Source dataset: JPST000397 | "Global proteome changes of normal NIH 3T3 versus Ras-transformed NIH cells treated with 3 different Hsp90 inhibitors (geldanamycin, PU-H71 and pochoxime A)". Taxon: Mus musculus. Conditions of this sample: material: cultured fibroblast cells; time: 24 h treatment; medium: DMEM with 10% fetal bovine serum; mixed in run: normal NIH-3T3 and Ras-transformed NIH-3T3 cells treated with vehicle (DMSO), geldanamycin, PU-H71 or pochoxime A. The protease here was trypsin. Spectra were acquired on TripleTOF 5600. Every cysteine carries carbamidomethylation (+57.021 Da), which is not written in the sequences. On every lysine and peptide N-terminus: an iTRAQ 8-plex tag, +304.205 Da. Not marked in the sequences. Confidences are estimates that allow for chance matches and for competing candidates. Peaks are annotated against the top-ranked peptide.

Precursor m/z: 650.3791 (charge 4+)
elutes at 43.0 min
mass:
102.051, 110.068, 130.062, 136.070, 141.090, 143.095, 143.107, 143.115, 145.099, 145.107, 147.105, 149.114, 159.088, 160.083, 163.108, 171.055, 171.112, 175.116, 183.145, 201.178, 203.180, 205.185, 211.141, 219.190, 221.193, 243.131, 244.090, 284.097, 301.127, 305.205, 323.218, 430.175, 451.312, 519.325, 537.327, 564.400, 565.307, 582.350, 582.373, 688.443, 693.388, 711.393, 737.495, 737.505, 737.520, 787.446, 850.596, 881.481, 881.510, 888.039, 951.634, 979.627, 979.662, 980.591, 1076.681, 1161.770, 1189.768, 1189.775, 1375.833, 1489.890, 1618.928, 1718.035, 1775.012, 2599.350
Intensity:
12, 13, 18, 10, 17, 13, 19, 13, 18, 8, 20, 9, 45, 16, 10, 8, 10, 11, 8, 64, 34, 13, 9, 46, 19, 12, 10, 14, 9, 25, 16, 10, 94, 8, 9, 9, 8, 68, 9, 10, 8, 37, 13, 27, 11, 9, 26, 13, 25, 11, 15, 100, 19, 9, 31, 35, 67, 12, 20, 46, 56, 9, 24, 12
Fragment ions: 451.312 = y(1)+, 582.350 = y(2)+, 711.393 = y(3)+, 881.510 = y(5)+, 980.591 = y(6)+, 737.520 = b(1)+, 850.596 = b(2)+, 979.627 = b(3)+, 1076.681 = b(4)+, 1189.775 = b(5)+, 1375.833 = b(6)+, 688.443 = b(6)++, 1489.890 = b(7)+, 1618.928 = b(8)+, 1718.035 = b(9)+, 1775.012 = b(10)+, 693.388 = y(3)-H2O+, 951.634 = a(3)+, 1161.770 = a(5)+, 171.112 = int. GL, 211.141 = int. PI, 243.131 = int. LE, 244.090 = int. NE, 301.127 = int. WN, 159.088 = immonium W
First choice: KLEPIWNEVGLEMK
Probability: 99%
Elemental formula: C98[13C]21H196N27[15N]3O31S | Precursor error: -5.6 ppm | Bond coverage: 13 of 13 | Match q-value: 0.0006 | Taxon: Mus musculus | Precursor neutral mass: 2597.487 Da | Stretches of unproven order: none